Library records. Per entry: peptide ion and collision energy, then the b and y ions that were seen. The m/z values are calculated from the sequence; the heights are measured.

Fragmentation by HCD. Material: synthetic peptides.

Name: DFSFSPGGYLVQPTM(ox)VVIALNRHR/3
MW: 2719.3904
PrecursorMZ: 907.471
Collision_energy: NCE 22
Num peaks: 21
175.119 1 y1
263.103 6 b2
350.135 11 b3
497.203 6 b4
584.235 23 b5
681.288 1 b6
711.904 6 y12++
775.933 12 y13++
795.331 1 b8
825.467 10 y14++
882.009 12 y15++
958.394 2 b9
963.541 6 y16++
992.051 5 y17++
1020.562 8 y18++
1069.089 100 y19++
1071.478 2 b10
1112.605 28 y20++
1170.547 2 b11
1186.139 5 y21++
1229.655 3 y22++

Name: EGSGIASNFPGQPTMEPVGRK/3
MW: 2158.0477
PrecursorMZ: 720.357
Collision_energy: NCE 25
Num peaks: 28
147.113 3 y1
187.071 4 b2
230.156 1 y4++
274.103 2 b3
278.682 3 y5++
331.125 6 b4
360.235 2 y3
444.209 7 b5
507.774 25 y9++
515.246 3 b6
556.357 14 y5
571.803 1 y10++
600.314 3 y11++
648.840 45 y12++
716.321 1 b8
722.374 21 y13++
779.396 17 y14++
816.440 5 y7
822.912 50 y15++
858.430 100 y16++
863.389 4 b9
914.972 5 y17++
917.487 3 y8
943.483 10 y18++
986.999 5 y19++
1014.540 20 y9
1142.599 2 y10
1296.673 6 y12

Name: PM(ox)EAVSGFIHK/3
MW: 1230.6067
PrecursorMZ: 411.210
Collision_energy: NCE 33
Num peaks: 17
147.113 13 y1
199.132 1 y3++
245.095 31 b2
272.666 6 y4++
284.172 52 y2
301.176 9 y5++
344.692 13 y6++
374.138 50 b3
394.227 1 y7++
397.256 17 y3
445.175 100 b4
544.244 14 b5
544.324 11 y4
601.346 27 y5
688.378 33 y6
787.446 2 y7
858.483 2 y8

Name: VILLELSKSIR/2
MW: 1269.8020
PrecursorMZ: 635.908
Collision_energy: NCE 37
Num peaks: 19
175.119 38 y1
213.160 98 b2
288.203 3 y2
326.244 27 b3
352.227 5 y6++
375.235 13 y3
416.748 8 y7++
439.328 3 b4
473.290 17 y8++
503.330 11 y4
529.832 22 y9++
568.370 4 b5
586.374 6 y10++
590.362 46 y5
703.446 63 y6
832.489 92 y7
945.573 93 y8
1058.657 100 y9
1171.741 5 y10

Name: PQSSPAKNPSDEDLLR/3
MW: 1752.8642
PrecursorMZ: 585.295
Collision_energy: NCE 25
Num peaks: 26
175.119 13 y1
226.119 54 b2
313.151 9 b3
348.687 10 b7++
400.183 10 b4
401.287 8 y3
405.709 18 b8++
454.235 7 b9++
472.738 48 y8++
497.751 9 b10++
516.314 6 y4
529.759 21 y9++
555.265 7 b11++
568.273 22 b6
645.357 15 y5
677.299 6 b13++
677.852 35 y12++
696.367 13 b7
721.368 24 y13++
760.384 20 y6
764.884 100 y14++
810.410 9 b8
828.913 18 y15++
847.416 10 y7
944.468 51 y8
1058.511 9 y9